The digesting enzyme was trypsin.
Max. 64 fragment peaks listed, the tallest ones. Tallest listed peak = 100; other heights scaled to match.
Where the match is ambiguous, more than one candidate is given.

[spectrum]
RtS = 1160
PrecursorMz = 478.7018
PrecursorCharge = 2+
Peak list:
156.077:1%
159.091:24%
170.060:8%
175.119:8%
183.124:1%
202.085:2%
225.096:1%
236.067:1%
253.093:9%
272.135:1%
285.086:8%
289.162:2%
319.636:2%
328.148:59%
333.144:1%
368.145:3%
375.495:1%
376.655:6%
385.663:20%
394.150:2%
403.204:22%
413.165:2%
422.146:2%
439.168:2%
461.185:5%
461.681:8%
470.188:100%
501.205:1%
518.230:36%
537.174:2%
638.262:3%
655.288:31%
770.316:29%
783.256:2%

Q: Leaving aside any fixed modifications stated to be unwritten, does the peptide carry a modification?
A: No, there is none to report.

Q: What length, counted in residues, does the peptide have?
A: The peptide is 7 residues long.

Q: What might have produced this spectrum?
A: WDHDNNR
Match probability: 0.99

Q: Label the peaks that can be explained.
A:
m/z 175.119: y1
m/z 289.162: y2
m/z 403.204: y3
m/z 518.230: y4
m/z 655.288: y5
m/z 328.148: y5^2
m/z 770.316: y6
m/z 385.663: y6^2
m/z 439.168: b3
m/z 272.135: y2-17
m/z 501.205: y4-17
m/z 638.262: y5-17
m/z 319.636: y5-17^2
m/z 376.655: y6-18^2
m/z 470.188: parent-17^2
m/z 225.096: internal DH-28
m/z 253.093: internal DH
m/z 159.091: W immonium

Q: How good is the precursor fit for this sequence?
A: theoretical_mz=478.7021; error=-0.6 ppm.

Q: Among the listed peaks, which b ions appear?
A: b3.